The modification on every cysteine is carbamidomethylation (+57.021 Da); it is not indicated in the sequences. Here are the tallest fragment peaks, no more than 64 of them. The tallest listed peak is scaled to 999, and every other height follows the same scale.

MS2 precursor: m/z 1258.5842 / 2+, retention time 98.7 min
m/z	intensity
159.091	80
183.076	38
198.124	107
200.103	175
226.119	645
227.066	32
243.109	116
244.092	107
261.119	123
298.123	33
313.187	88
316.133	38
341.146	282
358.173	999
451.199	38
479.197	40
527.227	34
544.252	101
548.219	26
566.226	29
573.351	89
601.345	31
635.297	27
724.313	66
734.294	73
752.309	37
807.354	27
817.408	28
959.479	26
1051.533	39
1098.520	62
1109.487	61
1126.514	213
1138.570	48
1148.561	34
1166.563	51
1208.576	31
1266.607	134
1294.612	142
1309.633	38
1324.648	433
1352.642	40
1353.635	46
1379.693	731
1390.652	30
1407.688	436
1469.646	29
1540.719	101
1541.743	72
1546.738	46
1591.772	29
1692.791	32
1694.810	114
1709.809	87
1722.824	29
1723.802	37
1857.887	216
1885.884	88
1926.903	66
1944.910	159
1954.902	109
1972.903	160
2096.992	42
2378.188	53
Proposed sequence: AQLYDTDYRPAIPSMYSWPQN
Chance of being right: 99%
Alternative assignments: none
Modified residues: none; Calculated mass: 2515.1478 Da; Precursor error: +2.4 ppm; Intensity explained: 77%; Backbone bonds with an ion: 13 of 20; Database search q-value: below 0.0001; Protein: Malic enzyme (g.38908, A0A1B6ELV0); Position in protein: 620-640; Observed mass: 2515.154 Da; Order not fixed by the main ion series: A1-Q2, Y4-D7, P10-A11, P13-S14, Q20-N21
Annotated peaks: 358.173 y_3; 1379.693 a_12; 226.119 internal-PQ; 1407.688 b_12; 341.146 y_3-NH3; 1857.887 a_16; 1126.514 b_9; 200.103 b_2; 1972.903 b_17; 1944.910 a_17; 1294.612 b_11; 1266.607 a_11; 261.119 y_2; 243.109 y_2-H2O; 1954.902 b_17-H2O; 198.124 internal-PQ-CO; 244.092 y_2-NH3; 544.252 y_4; 1885.884 b_16; 313.187 b_3; 1709.809 y_14; 159.091 immonium W; 1098.520 a_9; 1109.487 y_9; 1546.738 y_13; 479.197 internal-PSMY; 316.133 internal-PSM; 183.076 b_2-NH3; 752.309 internal-PSMYSW; 527.227 y_4-NH3; 298.123 internal-PSM-H2O; 1692.791 y_14-NH3; 1390.652 y_12; 566.226 internal-PSMYS; 1591.772 b_14; 1722.824 b_15; 807.354 b_7

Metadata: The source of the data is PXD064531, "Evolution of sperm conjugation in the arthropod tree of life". Spermatostyles microdissected from seminal vesicles, sperm removed, solubilised in Laemmli buffer, separated by SDS-PAGE into 4 slices, in-gel trypsin digestion; nanoLC C18 90 min gradient on Orbitrap Fusion Lumos, data-dependent top-20 CID MS/MS. Conditions of this sample: organism: Cuerna striata; material: spermatostyles (pooled from several males); extract: SDS-PAGE gel slice, in-gel tryptic digest; fraction: gel slice 3. The sample was digested using trypsin. Measured on Orbitrap Fusion Lumos.